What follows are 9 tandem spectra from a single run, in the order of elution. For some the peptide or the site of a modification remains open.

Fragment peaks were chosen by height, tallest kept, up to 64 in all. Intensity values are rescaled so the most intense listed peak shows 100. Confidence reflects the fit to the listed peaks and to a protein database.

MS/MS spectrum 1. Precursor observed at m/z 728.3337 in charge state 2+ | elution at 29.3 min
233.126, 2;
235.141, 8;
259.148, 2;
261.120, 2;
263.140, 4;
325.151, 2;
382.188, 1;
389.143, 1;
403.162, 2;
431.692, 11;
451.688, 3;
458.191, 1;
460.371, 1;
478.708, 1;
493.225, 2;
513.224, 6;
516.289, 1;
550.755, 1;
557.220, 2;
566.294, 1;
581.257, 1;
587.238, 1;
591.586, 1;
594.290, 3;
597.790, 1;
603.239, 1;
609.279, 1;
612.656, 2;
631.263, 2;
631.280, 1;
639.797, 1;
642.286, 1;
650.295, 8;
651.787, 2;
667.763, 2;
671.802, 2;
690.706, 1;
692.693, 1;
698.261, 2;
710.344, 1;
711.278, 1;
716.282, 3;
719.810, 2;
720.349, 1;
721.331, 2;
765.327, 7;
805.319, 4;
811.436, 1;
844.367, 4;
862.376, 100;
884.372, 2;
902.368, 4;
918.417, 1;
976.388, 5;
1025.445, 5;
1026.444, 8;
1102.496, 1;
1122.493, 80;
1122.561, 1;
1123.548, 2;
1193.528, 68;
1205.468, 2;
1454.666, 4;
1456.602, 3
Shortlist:
1) YVAPYPDGTSEEK (0.99)
Backbone bonds with an ion: 6 of 12
Labelled peaks:
650.295  y6+
765.327  y7+
862.376  y8+
431.692  y8++
1025.445  y9+
513.224  y9++
1122.493  y10+
1193.528  y11+
263.140  b2+
594.290  b5+
844.367  y8-H2O+
235.141  a2+
566.294  a5+
458.191  PDGTS internal

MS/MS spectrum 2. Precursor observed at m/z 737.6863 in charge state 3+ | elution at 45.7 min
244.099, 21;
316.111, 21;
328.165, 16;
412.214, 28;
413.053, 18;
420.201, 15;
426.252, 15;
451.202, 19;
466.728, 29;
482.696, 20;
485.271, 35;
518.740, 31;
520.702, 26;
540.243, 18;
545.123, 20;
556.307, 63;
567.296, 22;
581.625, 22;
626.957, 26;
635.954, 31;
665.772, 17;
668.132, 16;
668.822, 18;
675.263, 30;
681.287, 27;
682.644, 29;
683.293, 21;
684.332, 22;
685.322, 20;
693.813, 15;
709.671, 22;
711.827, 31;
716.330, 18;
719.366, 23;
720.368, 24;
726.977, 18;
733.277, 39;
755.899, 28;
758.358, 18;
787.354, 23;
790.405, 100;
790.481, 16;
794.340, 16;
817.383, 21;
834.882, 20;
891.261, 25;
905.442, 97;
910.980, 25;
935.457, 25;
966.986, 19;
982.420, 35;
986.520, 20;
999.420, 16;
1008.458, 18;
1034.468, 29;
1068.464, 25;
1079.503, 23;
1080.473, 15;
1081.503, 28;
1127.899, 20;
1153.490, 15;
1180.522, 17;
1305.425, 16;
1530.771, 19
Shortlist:
1) DQVNSHPVMAVQDAYAGPSPK (0.90)
Backbone bonds with an ion: 8 of 20
Labelled peaks:
485.271  y5+
556.307  y6+
719.366  y7+
790.405  y8+
905.442  y9+
1530.771  y15+
681.287  b6+
1008.458  b9+
1079.503  b10+
540.243  b10++
328.165  PVM internal

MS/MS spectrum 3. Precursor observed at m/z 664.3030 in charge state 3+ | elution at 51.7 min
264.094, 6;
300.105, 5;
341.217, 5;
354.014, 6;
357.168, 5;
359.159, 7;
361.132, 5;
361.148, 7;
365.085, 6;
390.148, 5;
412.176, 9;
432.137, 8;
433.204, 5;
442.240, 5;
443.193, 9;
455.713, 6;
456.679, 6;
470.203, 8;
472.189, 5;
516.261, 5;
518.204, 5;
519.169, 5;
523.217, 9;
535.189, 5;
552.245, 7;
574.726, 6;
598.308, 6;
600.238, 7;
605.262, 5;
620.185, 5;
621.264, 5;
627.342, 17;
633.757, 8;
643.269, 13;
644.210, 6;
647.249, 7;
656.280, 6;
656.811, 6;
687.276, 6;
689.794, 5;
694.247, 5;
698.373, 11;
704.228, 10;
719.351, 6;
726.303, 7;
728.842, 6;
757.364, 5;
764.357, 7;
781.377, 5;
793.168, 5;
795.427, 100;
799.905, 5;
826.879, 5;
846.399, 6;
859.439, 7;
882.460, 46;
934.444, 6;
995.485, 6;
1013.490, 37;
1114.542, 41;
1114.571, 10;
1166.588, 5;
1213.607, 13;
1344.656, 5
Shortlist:
1) GC[Carbamidomethyl]AEQTMVTMSPAIHAMR (0.90)
Backbone bonds with an ion: 8 of 17
Labelled peaks:
627.342  y5+
698.373  y6+
795.427  y7+
882.460  y8+
1013.490  y9+
1114.542  y10+
1213.607  y11+
1344.656  y12+
647.249  b6+
995.485  y9-H2O+
598.308  y11-H2O++

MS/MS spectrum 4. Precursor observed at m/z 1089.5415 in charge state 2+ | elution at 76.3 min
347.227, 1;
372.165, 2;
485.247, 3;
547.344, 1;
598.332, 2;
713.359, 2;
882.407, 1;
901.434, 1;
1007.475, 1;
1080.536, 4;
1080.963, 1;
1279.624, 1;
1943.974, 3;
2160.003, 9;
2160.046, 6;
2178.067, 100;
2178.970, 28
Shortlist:
1) AYHLLDTSDDC[Carbamidomethyl]NLLSITVK (0.90)
Backbone bonds with an ion: 8 of 18
Labelled peaks:
347.227  y3+
547.344  y5+
1943.974  y17+
372.165  b3+
485.247  b4+
598.332  b5+
713.359  b6+
901.434  b8+
1007.475  b18-H2O++
1080.536  prec-H2O++
2178.067  prec+

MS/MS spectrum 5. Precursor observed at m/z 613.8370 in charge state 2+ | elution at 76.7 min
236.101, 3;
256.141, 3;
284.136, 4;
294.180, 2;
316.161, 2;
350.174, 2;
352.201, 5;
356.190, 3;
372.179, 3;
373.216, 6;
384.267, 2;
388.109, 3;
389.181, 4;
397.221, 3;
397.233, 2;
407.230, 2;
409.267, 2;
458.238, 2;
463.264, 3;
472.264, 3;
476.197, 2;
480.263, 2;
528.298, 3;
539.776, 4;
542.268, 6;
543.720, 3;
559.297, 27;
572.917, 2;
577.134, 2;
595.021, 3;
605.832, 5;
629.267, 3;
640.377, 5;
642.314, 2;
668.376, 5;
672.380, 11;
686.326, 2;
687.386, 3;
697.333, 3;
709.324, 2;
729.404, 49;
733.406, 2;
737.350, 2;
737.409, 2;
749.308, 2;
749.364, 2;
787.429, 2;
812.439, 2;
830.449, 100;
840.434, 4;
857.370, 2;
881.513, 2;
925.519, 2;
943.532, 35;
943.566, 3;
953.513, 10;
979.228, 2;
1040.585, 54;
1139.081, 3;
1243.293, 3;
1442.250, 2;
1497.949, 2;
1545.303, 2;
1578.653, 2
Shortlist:
1) WPITGIWPTR (0.99)
Backbone bonds with an ion: 7 of 9
Labelled peaks:
373.216  y3+
559.297  y4+
672.380  y5+
729.404  y6+
830.449  y7+
943.532  y8+
472.264  y8++
1040.585  y9+
284.136  b2+
397.221  b3+
668.376  b6+
356.190  y3-NH3+
542.268  y4-NH3+
812.439  y7-H2O+
925.519  y8-H2O+
463.264  y8-H2O++
480.263  b4-H2O+
256.141  a2+
640.377  a6+
458.238  TGIW internal

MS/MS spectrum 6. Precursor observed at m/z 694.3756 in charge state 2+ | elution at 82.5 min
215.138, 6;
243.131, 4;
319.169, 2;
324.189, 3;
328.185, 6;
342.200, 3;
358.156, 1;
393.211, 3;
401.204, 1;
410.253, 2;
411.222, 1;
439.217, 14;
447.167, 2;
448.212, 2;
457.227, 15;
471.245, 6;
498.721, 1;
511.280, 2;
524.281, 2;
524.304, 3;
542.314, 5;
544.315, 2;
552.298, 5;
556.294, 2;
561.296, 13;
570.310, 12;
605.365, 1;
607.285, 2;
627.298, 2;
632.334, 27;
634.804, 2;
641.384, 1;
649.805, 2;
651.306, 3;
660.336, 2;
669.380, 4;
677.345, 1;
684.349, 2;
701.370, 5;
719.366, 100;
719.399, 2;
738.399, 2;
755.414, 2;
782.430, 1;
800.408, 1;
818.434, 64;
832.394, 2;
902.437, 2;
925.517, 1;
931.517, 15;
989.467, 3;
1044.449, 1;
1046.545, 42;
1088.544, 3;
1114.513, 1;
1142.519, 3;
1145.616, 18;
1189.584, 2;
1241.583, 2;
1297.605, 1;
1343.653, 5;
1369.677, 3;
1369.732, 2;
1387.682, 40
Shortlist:
1) ELVDLVSALESGR (0.99)
Backbone bonds with an ion: 9 of 12
Labelled peaks:
319.169  y3+
448.212  y4+
561.296  y5+
632.334  y6+
719.366  y7+
818.434  y8+
931.517  y9+
1046.545  y10+
1145.616  y11+
243.131  b2+
342.200  b3+
457.227  b4+
570.310  b5+
669.380  b6+
401.204  y8-NH3++
324.189  b3-H2O+
439.217  b4-H2O+
552.298  b5-H2O+
738.399  b7-H2O+
215.138  a2+
542.314  a5+
641.384  a6+
328.185  LVD internal

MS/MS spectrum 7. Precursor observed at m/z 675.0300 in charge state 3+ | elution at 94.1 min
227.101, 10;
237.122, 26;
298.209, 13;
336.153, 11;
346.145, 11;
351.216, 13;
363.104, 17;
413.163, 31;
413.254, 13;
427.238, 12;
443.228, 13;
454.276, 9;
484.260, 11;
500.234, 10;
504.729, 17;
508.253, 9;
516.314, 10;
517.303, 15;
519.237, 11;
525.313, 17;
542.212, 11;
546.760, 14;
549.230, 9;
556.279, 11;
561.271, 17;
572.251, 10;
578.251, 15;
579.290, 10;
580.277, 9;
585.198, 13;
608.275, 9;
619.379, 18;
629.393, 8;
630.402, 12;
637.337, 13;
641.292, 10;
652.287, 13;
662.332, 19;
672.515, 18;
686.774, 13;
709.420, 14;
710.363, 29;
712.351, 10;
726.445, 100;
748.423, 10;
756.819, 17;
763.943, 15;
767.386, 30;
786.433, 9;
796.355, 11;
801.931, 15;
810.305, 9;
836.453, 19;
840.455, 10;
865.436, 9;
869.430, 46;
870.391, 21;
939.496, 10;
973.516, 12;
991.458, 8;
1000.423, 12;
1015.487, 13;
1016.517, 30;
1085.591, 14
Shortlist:
1) AILPEADVELDMPLIEVR (0.90)
Backbone bonds with an ion: 6 of 17
Labelled peaks:
516.314  y4+
629.393  y5+
726.445  y6+
1085.591  y9+
298.209  b3+
710.363  b7+
709.420  y6-NH3+
840.455  y7-NH3+

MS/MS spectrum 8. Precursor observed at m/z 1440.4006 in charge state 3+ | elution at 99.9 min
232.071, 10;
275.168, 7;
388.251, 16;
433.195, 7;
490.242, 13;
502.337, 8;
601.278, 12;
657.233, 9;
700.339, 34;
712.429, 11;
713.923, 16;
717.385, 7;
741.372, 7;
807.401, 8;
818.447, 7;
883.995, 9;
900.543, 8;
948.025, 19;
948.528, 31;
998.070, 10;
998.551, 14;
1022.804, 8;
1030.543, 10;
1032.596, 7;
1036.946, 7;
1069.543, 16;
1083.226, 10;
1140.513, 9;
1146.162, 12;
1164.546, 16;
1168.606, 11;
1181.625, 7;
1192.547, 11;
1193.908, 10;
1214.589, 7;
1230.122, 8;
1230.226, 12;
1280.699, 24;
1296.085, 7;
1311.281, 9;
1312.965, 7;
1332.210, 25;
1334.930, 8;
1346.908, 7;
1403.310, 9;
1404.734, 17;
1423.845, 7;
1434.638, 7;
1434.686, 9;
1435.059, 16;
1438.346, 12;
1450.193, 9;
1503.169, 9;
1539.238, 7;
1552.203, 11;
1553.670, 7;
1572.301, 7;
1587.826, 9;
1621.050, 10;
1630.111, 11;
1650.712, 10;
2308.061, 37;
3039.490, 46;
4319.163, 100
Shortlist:
1) C[Carbamidomethyl]AIQQVPATVIVDTC[Carbamidomethyl]PDC[Carbamidomethyl]PTVVQLDDPIIAETANLILQK (0.90)
Backbone bonds with an ion: 13 of 38
Labelled peaks:
275.168  y2+
388.251  y3+
900.543  y8+
1423.845  y13+
712.429  y13++
883.995  y16++
948.025  y17++
1146.162  y21++
1332.210  y24++
3039.490  y27+
232.071  b2+
601.278  b5+
700.339  b6+
1181.625  b11+
1280.699  b12+
818.447  y15-H2O++
2308.061  b21-H2O+
4319.163  prec+
948.528  y17++ isotope

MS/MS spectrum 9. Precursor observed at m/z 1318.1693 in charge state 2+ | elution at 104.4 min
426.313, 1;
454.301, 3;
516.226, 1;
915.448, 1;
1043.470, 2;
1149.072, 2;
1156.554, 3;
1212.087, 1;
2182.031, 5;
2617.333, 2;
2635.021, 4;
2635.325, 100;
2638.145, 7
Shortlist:
1) LVQLPTTTDSFLYLGAEYM[Oxidation]STIR (0.60)
2) another sequence or form (0.40)
Labelled peaks:
1043.470  y9+
1156.554  y10+
2182.031  y19+
1212.087  y21++
454.301  b4+
2635.325  prec+

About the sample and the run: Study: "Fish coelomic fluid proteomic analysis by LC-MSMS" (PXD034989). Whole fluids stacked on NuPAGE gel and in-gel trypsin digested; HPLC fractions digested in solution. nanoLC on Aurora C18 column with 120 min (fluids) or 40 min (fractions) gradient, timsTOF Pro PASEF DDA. Peptides were generated by digestion with trypsin. Instrument used: timsTOF Pro.